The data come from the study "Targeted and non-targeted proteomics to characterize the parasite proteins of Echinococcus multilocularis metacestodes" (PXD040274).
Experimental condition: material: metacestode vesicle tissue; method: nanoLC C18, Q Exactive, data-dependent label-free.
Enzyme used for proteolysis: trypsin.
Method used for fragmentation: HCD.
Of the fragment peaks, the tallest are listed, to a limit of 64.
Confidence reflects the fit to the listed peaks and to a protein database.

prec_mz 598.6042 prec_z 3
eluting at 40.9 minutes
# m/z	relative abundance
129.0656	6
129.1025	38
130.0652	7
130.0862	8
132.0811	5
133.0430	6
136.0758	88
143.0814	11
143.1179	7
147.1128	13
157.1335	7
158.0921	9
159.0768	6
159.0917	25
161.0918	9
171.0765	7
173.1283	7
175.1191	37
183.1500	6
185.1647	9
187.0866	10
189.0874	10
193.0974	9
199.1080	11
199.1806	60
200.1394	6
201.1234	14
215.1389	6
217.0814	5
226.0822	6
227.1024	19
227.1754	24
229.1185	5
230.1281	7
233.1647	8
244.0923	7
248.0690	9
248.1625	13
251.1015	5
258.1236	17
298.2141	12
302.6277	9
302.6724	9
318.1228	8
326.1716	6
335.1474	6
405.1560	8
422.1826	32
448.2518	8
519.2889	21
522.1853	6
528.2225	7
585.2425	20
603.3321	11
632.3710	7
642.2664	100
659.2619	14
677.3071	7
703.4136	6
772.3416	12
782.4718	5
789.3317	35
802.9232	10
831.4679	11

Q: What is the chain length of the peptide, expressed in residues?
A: Number of residues: 14.

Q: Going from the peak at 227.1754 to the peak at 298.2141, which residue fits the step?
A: The interval measures 71.0387 and matches alanine (A), residue mass 71.0371.

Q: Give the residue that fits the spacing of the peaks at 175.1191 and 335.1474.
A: The observed gap, 160.0283, agrees with the residue mass of cysteine (C) with carbamidomethylation, 160.0306.

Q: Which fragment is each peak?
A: 175.12 y1 +R | 335.15 y2 +C(+57.02) | 422.18 y3 +S | 585.24 y4 +Y | 642.27 y5 +G | 789.33 y6 +F | 227.18 b2 +LI | 298.21 b3 +A | 158.09 y1-NH3 | 318.12 y2-NH3 | 405.16 y3-NH3 | 199.18 a2 | 226.08 int(NE-H2O) | 230.13 int(AW-CO) | 244.09 int(NE) | 248.07 int(SC(+57.02)) | 251.10 int(YS) | 258.12 int(AW) | 522.19 int(YDNE) | 133.04 immonium C(cam) | 136.08 immonium Y | 159.09 immonium W

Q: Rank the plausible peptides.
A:
#1 LIAWYDNEFGYSC(+57.02)R (high, 99%)

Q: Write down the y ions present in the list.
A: y1, y2, y3, y4, y5 and y6.

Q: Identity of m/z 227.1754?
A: m/z 227.1754 represents b2, namely the first 2 residues (LI), charge 1+.